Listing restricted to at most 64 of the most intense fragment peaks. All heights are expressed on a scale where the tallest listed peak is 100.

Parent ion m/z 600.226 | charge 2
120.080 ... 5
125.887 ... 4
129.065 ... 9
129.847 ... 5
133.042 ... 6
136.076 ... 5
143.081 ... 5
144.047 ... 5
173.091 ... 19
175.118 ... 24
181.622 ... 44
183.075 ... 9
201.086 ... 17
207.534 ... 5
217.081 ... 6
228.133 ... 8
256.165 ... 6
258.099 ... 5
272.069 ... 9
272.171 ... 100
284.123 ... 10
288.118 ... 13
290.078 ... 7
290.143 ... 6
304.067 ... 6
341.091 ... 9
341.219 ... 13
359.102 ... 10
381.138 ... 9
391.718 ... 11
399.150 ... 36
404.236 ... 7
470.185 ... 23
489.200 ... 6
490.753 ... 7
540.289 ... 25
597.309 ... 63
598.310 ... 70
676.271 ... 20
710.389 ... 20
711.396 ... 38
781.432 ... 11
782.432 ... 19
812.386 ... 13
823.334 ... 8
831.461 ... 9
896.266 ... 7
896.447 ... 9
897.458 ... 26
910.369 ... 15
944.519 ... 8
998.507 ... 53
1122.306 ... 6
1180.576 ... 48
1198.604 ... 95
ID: EC[Carbamidomethyl]SFC[Carbamidomethyl]EDPR (99%)
Chemical formula: C47H70N14O19S2; Calculated monoisotopic mass: 1198.4383 Da; Cleavages seen: 5 of 8; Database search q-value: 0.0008; Protein: PHD finger protein 14 (PHF14, O94880); Location: 440-448; Protein's organism: Homo sapiens; Observed mass: 1198.437 Da; Order not fixed by the main ion series: E1-C2, C5-D7
Fragment ions: 120.080: immonium F | 133.042: immonium C(cam) | 175.118: y1 | 272.069: b2-H2O | 272.171: y2 | 290.078: b2 | 359.102: b3-H2O | 676.271: y5 | 823.334: y6 | 910.369: y7

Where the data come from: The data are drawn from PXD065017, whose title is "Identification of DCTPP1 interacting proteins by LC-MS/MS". Sample from Homo sapiens. Recorded for this sample: strain: HTR-8/SVneo; material: cell lysate; treatment: anti-HA immunoprecipitation; extract: anti-HA immunoprecipitate, in-gel tryptic digest. Enzymatic digestion was performed using trypsin. Instrument | Orbitrap Eclipse. Peaks come from MaxQuant's processed lists, in which most multiply charged fragments are given as 1+.